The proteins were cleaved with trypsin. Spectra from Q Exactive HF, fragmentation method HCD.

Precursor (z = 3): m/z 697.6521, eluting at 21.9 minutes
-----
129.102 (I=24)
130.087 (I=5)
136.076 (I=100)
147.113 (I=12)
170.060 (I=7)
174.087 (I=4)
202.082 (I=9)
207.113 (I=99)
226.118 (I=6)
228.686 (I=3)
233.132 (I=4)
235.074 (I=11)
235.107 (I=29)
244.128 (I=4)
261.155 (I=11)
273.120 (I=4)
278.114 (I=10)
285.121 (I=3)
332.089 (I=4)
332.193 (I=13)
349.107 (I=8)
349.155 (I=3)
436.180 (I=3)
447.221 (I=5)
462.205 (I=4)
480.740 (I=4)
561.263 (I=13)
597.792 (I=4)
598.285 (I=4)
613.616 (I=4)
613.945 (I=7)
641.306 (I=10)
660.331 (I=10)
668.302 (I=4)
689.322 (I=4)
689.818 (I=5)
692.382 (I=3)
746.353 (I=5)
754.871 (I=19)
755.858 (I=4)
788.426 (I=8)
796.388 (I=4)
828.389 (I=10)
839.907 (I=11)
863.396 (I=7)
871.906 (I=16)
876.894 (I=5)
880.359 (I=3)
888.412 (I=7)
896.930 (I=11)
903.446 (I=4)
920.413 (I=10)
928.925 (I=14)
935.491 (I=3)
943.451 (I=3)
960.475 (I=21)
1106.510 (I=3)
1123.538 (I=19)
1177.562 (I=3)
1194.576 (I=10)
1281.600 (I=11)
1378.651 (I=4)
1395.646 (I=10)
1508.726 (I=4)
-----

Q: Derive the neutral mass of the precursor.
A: A neutral mass of 2089.934 Da follows from (m/z − 1.00728) × 3.

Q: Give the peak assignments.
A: [(147.113, "y1 +K"), (261.155, "y2 +N"), (332.193, "y3 +A"), (447.221, "y4 +D"), (561.263, "y5 +N"), (660.331, "y6 +V"), (788.426, "y7 +K"), (903.446, "y8 +D"), (960.475, "y9 +G"), (480.740, "y9++"), (1123.538, "y10 +Y"), (1194.576, "y11 +A"), (597.792, "y11++"), (1281.600, "y12 +S"), (641.306, "y12++"), (1395.646, "y13 +N"), (1508.726, "y14 +L"), (754.871, "y14++"), (828.389, "y15++ +M(+15.99)"), (871.906, "y16++ +S"), (928.925, "y17++ +N"), (235.107, "b2 +AY"), (349.155, "b3 +N"), (436.180, "b4 +S"), (129.102, "y1-H2O"), (130.087, "y1-NH3"), (244.128, "y2-NH3"), (943.451, "y9-NH3"), (1106.510, "y10-NH3"), (689.322, "y13-H2O++"), (689.818, "y13-NH3++"), (746.353, "y14-NH3++"), (796.388, "y15-CH4SO++"), (839.907, "y16-CH4SO++"), (863.396, "y16-NH3++"), (896.930, "y17-CH4SO++"), (920.413, "y17-NH3++"), (880.359, "b8-NH3"), (207.113, "a2"), (174.087, "int(NS-CO)"), (202.082, "int(NS)"), (235.074, "int(SM(+15.99))"), (273.120, "int(NSA)"), (278.114, "int(YN)"), (462.205, "int(NSM(+15.99)L)"), (136.076, "Imm-Y")]

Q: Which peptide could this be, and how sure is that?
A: AYNSM(+15.99)LNSAYGDKVNDANK
Match confidence: 99%

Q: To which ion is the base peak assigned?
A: The ion at m/z 136.076 is Imm-Y, corresponding to the immonium ion of tyrosine.